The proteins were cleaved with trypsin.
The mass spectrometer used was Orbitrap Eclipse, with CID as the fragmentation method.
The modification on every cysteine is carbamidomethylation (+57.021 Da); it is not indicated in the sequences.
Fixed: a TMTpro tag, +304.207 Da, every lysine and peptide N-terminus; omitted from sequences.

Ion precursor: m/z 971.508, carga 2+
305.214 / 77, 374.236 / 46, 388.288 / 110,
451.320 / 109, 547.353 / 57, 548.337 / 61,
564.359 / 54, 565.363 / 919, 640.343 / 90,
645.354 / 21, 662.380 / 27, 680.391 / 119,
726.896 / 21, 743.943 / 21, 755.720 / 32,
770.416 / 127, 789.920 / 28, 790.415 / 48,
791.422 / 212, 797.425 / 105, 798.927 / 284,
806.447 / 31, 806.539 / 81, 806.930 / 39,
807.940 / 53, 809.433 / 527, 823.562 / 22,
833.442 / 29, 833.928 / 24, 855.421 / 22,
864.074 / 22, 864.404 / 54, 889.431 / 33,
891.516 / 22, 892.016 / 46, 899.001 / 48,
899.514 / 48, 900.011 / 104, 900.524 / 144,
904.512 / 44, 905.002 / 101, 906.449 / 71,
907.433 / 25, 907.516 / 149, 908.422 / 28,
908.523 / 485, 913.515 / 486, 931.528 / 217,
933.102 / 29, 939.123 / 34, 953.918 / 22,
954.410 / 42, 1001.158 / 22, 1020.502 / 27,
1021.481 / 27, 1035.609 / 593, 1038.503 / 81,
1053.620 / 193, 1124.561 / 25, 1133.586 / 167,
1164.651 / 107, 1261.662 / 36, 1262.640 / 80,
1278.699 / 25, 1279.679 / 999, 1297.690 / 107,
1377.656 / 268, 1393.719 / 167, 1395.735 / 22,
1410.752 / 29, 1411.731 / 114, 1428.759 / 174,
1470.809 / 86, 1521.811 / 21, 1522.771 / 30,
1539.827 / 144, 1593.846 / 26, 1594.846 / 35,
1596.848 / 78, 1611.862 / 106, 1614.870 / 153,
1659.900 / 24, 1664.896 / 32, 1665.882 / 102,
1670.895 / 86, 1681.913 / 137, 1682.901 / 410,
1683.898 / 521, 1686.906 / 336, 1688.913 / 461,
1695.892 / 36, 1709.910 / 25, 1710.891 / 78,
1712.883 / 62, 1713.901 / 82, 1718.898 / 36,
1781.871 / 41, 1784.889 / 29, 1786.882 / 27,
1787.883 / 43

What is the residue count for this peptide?
8 residues.

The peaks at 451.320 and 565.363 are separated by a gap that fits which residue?
The gap amounts to 114.043; the matching residue is asparagine (N) at residue mass 114.043.

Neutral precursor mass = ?
M = (m/z − 1.00728) × 2 = 1941.001 Da.

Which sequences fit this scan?
S[+79.9663]KNDEDNK (99%)

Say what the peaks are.
y1: 451.320
y2: 565.363
y3: 680.391
y4: 809.433
y6: 1038.503
y7: 1470.809
b2: 904.512
b4: 1133.586
b5: 1262.640
b6: 1377.656
y2-H2O: 547.353
y2-NH3: 548.337
y3-H2O: 662.380
y4-H2O: 791.422
y5-H2O: 906.449
y5-NH3: 907.433
y6-H2O: 1020.502
y6-NH3: 1021.481
y7-H2O²⁺: 726.896
b2-H3PO4: 806.539
b4-H3PO4: 1035.609
b5-H3PO4: 1164.651
b6-H3PO4: 1279.679
b6-H3PO4²⁺: 640.343
b7-H3PO4: 1393.719
tag ion: 305.214

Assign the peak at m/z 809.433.
The annotation at m/z 809.433 is y4, which stands for the last 4 residues (EDNK), charge 1+.